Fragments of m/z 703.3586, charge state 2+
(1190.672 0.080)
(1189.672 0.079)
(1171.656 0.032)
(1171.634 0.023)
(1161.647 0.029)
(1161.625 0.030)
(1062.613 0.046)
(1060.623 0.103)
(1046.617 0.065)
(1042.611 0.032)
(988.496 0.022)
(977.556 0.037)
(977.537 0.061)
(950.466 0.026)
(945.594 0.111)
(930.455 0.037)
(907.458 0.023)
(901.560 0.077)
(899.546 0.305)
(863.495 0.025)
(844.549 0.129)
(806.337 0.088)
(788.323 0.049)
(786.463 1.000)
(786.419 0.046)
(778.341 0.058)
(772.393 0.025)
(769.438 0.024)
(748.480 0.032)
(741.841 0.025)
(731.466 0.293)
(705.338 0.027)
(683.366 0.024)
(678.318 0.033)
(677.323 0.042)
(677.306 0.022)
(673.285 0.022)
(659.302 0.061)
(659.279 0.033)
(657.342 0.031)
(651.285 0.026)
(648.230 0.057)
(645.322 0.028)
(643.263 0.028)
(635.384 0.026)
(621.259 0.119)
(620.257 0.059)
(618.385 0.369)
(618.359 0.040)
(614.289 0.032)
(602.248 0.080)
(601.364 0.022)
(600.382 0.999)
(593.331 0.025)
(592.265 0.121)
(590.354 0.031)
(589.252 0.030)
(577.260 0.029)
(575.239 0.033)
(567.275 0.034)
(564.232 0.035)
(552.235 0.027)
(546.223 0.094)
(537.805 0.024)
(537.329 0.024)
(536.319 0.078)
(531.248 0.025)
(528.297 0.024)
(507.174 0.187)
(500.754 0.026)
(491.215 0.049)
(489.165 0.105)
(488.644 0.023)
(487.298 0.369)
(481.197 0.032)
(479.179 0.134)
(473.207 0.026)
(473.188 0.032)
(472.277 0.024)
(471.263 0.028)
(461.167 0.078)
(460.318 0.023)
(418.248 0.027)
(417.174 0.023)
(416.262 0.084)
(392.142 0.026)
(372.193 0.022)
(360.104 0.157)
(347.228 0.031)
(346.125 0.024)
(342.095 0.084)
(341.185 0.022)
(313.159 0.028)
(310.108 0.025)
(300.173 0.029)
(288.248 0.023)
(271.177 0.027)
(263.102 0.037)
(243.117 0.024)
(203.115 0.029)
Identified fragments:
m/z 416.262: y3
m/z 487.298: y4
m/z 600.382: y5
m/z 786.463: y6
m/z 899.546: y7
m/z 1046.617: y8
m/z 1161.647: y9
m/z 360.104: b3
m/z 507.174: b4
m/z 620.257: b5
m/z 806.337: b6
m/z 271.177: y2-NH3
m/z 769.438: y6-NH3
m/z 342.095: b3-H2O
m/z 489.165: b4-H2O
m/z 602.248: b5-H2O
m/z 788.323: b6-H2O
m/z 479.179: a4
m/z 592.265: a5
m/z 778.341: a6
m/z 263.102: DF internal
m/z 300.173: LW internal
m/z 491.215: DDFL internal
Peptide: EDDFLWLAQLR (very high, 99%)
Calculated mass: 1404.7038 Da | Precursor error: -0.8 ppm | Matched intensity: 54% | Bonds covered: 7 of 10 | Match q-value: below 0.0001 | Order not fixed by the main ion series: E1-D2, Q9-R11

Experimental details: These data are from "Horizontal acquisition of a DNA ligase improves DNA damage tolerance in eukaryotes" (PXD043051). The sample comes from Adineta vaga. The sample: material: whole animal soluble protein extract. The digestion used trypsin. These spectra were measured on timsTOF Pro.